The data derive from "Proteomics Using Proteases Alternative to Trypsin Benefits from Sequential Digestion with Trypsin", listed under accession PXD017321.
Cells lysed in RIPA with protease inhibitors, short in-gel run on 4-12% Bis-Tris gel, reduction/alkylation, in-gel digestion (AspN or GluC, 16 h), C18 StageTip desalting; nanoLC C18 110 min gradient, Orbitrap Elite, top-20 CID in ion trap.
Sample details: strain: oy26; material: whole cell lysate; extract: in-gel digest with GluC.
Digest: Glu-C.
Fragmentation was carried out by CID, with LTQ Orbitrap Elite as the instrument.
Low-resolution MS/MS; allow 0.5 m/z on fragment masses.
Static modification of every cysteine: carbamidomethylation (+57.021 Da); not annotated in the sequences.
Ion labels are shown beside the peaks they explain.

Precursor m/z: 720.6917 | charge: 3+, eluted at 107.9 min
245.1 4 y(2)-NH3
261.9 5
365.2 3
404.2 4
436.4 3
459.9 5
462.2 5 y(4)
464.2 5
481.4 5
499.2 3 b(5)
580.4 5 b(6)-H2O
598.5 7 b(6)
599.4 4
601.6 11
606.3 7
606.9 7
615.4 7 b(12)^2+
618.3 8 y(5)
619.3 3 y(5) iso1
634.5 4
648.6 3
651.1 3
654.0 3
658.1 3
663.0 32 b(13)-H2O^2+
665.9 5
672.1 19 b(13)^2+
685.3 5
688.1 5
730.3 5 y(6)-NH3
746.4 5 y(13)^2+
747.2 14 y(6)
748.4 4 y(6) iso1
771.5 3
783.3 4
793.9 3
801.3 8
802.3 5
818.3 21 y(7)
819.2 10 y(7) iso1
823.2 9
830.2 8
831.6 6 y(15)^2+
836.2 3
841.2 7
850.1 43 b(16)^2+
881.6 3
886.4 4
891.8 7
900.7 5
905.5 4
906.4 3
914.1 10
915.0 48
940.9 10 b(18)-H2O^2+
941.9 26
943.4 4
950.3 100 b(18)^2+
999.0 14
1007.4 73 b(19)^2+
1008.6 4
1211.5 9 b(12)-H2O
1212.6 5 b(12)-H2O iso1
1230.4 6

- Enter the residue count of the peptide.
  20 residues long.

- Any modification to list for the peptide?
  No.

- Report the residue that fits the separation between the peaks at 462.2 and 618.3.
  That is a gap of 156.1, so it matches arginine (R) (residue mass 156.1).

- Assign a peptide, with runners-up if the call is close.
  1. QGLTVVACIGETLAEREANE (0.99)

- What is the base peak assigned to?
  m/z 950.3 is due to b(18)^2+, that is, the first 18 residues (QGLTVVACIGETLAEREA), charge 2+.

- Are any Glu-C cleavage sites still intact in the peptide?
  n = 3; after E11, E15 and E17.